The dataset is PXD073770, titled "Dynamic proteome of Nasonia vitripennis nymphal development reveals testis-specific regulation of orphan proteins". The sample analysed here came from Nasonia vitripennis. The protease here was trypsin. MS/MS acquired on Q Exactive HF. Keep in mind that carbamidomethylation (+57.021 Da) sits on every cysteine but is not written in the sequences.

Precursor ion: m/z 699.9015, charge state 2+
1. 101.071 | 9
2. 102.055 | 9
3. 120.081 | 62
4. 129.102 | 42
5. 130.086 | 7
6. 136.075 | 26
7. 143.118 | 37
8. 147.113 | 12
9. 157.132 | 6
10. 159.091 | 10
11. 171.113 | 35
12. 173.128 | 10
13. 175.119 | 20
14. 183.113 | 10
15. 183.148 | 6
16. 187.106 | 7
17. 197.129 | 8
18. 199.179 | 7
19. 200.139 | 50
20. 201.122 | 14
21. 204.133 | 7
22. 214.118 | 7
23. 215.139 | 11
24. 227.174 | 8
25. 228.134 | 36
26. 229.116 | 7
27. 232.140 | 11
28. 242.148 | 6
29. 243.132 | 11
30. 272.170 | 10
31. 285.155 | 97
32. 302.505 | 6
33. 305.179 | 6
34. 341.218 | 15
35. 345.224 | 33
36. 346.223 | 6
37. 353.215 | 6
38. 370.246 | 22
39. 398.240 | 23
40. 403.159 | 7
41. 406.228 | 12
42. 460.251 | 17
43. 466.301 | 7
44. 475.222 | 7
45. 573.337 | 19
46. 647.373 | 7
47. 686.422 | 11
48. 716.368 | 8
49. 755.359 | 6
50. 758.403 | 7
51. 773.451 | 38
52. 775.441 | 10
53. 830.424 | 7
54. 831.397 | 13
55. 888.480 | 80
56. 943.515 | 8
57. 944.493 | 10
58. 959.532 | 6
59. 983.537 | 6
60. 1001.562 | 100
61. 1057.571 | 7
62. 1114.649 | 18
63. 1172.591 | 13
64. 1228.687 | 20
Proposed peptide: AVNILDSLLDLGR 99%
Chemical formula: C61H107N17O20 | Precursor error: +0.4 ppm | Share of listed intensity explained: 64% | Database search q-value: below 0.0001 | Protein match: Amino acid transporter (100113834, A0A7M7HIL2) | Neutral mass: 1397.788 Da | Residues whose order the peaks leave open: A1-V2
Peaks accounted for:
a2 143.118
b2 171.113
int. SL-CO 173.128
y1 175.119
int. SL-H2O 183.113
int. IL-CO 199.179
int. NI-CO 200.139
int. SL 201.122
int. VN 214.118
int. IL 227.174
int. NI 228.134
int. LD 229.116
y2 232.140
b3 285.155
int. NIL 341.218
y3 345.224
a4 370.246
b4 398.240
y4 460.251
y5 573.337
y6 686.422
y7 773.451
y8 888.480
y9 1001.562
y10 1114.649
y11 1228.687